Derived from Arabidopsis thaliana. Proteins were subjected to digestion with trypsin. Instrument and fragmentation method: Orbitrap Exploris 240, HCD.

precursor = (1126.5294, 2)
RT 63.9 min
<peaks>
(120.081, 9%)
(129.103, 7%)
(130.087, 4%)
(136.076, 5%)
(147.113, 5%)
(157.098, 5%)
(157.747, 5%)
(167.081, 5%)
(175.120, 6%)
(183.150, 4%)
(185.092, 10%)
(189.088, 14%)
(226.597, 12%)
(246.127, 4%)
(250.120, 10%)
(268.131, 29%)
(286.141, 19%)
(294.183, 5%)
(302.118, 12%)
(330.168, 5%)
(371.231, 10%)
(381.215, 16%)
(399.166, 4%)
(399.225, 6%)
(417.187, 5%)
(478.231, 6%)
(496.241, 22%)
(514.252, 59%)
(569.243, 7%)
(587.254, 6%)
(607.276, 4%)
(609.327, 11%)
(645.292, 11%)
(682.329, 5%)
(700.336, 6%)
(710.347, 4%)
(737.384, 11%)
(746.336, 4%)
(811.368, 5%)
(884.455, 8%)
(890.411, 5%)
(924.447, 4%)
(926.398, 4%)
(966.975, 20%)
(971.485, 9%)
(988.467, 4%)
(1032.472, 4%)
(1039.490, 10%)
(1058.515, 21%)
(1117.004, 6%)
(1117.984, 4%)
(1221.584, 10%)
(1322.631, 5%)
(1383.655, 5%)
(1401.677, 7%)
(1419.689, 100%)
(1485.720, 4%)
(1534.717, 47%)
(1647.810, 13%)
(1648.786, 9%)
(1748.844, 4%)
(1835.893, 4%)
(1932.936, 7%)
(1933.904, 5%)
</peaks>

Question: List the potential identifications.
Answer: {"TSMPSTIDPTYSSFQIDSFK": 0.99}

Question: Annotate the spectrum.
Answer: F immonium (120.081); y1-H2O (129.103); y1-NH3 (130.087); Y immonium (136.076); y1 (147.113); internal-PS-CO (157.098); internal-PS-H2O (167.081); internal-PS (185.092); b2 (189.088); internal-PST-H2O (268.131); internal-PST (286.141); y2 (294.183); b3-H2O (302.118); internal-TID (330.168); y3 (381.215); b4-H2O (399.166); internal-PSTI (399.225); b4 (417.187); y4-H2O (478.231); y4 (496.241); internal-PSTID (514.252); b6-H2O (587.254); y5 (609.327); b7-H2O (700.336); y12++ (710.347); y6 (737.384); y7 (884.455); y17++ (966.975); y8 (971.485); y9 (1058.515); y10 (1221.584); y11 (1322.631); y12-H2O (1401.677); y12 (1419.689); y13 (1534.717); y14 (1647.810); y15 (1748.844); y16 (1835.893); y17 (1932.936)

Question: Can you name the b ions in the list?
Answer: b2 and b4.